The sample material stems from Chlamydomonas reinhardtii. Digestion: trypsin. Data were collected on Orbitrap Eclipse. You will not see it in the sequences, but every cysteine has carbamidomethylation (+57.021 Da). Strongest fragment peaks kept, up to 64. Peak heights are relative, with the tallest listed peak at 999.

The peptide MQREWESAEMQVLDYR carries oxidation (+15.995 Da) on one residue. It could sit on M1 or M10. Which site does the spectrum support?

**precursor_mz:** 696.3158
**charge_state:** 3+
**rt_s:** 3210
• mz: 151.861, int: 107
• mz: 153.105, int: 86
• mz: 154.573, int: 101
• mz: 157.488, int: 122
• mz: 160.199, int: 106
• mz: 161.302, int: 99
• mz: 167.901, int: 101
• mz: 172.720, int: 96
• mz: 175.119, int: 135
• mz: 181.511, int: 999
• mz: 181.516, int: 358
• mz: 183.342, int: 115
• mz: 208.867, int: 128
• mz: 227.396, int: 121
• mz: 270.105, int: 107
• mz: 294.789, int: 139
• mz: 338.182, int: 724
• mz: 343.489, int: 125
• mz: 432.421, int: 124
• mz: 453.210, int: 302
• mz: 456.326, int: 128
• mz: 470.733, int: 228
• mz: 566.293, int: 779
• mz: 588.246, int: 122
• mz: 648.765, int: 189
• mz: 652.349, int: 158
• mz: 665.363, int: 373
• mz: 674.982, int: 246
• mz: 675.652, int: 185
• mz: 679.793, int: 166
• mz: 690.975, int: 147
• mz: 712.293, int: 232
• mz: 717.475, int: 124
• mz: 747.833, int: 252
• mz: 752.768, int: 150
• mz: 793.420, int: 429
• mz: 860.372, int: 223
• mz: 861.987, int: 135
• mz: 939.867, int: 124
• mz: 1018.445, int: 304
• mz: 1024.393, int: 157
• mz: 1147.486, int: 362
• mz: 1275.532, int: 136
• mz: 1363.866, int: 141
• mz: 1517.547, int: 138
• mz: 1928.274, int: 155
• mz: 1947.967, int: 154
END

With the modification on M10 there is a fit to y7²⁺ at 470.733, b8 at 1018.445 and b9 at 1147.486; with it on M1 there is not. The site is M10, and the peptide is written MQREWESAEM(+15.99)QVLDYR.

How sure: confident
Fragment matches: y4 (566.293), y2 (338.182), y6 (793.420), y5 (665.363), b9 (1147.486), b8 (1018.445), y3 (453.210), prec-CH4SO³⁺ (674.982), y7²⁺ (470.733), b6 (860.372), y1 (175.119)